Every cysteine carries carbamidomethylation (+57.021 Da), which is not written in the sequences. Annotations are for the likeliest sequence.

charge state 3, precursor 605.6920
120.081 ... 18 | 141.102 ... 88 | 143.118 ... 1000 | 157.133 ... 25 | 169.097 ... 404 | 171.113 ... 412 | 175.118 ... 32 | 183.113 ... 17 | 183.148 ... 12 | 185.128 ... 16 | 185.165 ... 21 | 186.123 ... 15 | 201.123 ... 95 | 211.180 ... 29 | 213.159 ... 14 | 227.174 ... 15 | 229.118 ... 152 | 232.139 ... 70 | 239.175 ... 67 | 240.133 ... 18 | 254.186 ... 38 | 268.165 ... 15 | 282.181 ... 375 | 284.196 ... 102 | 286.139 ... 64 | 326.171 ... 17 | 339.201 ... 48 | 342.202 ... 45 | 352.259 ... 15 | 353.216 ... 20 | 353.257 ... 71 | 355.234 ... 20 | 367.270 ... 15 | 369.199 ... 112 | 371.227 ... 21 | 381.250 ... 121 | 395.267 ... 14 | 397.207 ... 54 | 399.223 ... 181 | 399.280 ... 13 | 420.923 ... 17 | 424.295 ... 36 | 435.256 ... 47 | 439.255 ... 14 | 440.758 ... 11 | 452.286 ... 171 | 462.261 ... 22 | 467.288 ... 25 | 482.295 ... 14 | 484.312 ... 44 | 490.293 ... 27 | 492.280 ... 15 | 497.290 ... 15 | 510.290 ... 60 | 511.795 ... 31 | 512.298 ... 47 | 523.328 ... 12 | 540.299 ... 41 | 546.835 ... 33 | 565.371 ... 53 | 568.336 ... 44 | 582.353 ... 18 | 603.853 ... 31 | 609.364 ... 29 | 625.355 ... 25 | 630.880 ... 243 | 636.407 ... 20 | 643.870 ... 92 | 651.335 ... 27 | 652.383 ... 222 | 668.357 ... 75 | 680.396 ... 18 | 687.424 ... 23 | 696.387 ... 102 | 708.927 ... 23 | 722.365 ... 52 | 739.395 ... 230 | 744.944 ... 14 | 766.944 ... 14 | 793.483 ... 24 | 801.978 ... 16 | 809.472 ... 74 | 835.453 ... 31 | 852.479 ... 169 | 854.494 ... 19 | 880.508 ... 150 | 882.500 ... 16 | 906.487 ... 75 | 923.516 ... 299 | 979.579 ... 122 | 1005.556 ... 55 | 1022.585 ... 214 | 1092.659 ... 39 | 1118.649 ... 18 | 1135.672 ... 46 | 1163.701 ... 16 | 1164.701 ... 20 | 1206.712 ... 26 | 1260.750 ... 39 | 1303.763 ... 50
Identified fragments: 175.118 is y1; 232.139 is y2; 369.199 is y3; 540.299 is y4; 668.357 is y5; 739.395 is y6; 852.479 is y7; 923.516 is y8; 462.261 is y8²⁺; 1022.585 is y9; 511.795 is y9²⁺; 1135.672 is y10; 568.336 is y10²⁺; 1206.712 is y11; 603.853 is y11²⁺; 1303.763 is y12; 652.383 is y12²⁺; 708.927 is y13²⁺; 171.113 is b2; 284.196 is b3; 399.223 is b4; 609.364 is b6; 680.396 is b7; 793.483 is b8; 651.335 is y5-NH3; 326.171 is y5-NH3²⁺; 722.365 is y6-NH3; 835.453 is y7-NH3; 906.487 is y8-NH3; 1005.556 is y9-NH3; 1118.649 is y10-NH3; 643.870 is y12-NH3²⁺; 143.118 is a2; 371.227 is a4; 141.102 is int PA-CO; 157.133 is int AI-CO; 169.097 is int PA; 185.128 is int AI; 185.165 is int IV-CO; 201.123 is int LD-CO; 213.159 is int IV; 227.174 is int IL; 229.118 is int LD; 282.181 is int IPA; 342.202 is int ILD; 355.234 is int AIVA; 381.250 is int PAIV; 395.267 is int IPAI; 397.207 is int DIPA; 439.255 is int LDIP; 452.286 is int PAIVA; 565.371 is int PAIVAI
Proposed peptide: GILDIPAIVAIAQK(+43.01)HGR - 90%
Modified residues: carbamylation on K14; Elemental formula: C81H139N25O22; Mass error: +0.8 ppm; Share of listed intensity explained: 75%; Protein: Oxidoreductase (SCO6551, Q9ZBW7); Protein positions: 197-213; Order not fixed by the main ion series: G1-I2

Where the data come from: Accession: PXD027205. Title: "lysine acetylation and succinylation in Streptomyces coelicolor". Sampled organism(s): Streptomyces coelicolor. Recorded for this sample: strain: M145; material: mycelium cells; medium: TSB with 50 mM glucose; time: log phase, 2 days. Protease used: trypsin. The instrument was Q Exactive HF-X, and the fragmentation method was HCD.